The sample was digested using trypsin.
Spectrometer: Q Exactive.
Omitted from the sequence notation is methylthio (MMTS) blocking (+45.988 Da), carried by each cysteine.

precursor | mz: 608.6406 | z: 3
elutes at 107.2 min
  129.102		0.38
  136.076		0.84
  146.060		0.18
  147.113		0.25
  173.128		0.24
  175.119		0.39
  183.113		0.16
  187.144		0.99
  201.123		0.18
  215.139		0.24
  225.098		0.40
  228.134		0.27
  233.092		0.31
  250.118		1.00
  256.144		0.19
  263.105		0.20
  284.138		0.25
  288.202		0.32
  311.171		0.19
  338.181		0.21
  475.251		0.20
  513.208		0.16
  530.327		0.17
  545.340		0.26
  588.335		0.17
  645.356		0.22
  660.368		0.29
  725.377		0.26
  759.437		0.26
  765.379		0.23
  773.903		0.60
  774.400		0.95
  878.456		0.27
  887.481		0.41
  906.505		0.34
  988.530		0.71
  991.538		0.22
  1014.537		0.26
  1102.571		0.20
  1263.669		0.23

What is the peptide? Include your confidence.
NYPWNDKFVDEIKR (0.99)

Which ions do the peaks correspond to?
136.076 = imm(Y), 175.119 = y1, 250.118 = a2, 513.208 = int. PWND, 545.340 = y4, 660.368 = y5, 725.377 = y11(2+), 759.437 = y6, 773.903 = y12(2+), 774.400 = y12(2+) M+1, 906.505 = y7, 1263.669 = y10

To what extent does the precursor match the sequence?
Calc. m/z 608.6407, error -0.1 ppm.

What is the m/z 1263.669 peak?
You are looking at y10 at m/z 1263.669, which corresponds to the last 10 residues (NDKFVDEIKR), charge 1+.